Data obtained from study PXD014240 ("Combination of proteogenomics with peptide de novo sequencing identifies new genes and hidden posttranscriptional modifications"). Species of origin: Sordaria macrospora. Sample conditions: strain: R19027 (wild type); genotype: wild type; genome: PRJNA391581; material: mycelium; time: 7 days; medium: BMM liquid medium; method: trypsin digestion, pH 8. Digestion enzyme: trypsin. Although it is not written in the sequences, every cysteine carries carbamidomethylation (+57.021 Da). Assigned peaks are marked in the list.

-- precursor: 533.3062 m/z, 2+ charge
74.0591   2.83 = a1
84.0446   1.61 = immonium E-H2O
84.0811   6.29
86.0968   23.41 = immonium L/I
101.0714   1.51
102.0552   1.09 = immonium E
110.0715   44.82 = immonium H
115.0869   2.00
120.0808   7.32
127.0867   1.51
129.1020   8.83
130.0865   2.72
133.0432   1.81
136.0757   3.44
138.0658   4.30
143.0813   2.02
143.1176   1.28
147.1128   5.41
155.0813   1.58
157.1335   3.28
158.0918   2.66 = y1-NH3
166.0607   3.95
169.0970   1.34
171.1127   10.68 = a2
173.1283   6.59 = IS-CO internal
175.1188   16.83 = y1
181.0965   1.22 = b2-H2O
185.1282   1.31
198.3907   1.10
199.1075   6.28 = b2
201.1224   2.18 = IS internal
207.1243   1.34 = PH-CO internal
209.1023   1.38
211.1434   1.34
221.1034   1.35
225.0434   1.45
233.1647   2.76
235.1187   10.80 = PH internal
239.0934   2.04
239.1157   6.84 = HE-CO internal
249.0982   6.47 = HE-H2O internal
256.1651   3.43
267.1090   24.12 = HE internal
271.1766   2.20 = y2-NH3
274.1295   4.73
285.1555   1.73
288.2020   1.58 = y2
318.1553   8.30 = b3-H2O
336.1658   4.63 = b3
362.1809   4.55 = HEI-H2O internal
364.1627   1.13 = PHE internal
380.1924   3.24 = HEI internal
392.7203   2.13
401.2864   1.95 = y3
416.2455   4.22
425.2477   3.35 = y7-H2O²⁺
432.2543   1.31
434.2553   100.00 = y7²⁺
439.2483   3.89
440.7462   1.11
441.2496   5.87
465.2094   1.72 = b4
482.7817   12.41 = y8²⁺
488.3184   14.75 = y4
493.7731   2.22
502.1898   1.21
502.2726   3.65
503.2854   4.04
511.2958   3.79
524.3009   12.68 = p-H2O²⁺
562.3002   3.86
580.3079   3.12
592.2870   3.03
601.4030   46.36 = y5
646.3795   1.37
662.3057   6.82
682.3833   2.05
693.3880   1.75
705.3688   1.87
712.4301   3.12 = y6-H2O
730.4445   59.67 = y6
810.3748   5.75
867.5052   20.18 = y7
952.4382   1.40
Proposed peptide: TPHEISLIR
Confidence: 99%
PTMs: none | Theoretical neutral mass: 1064.5978 Da | Mass error: +0.0 ppm | Matched intensity: 76% | Cleavages seen: 8 of 8 | Protein: Xaa-Pro aminopeptidase (SMACR_02260, A0A8S8ZKV1) | Location: 239-247 | Organism: Sordaria macrospora | Neutral mass: 1064.598 Da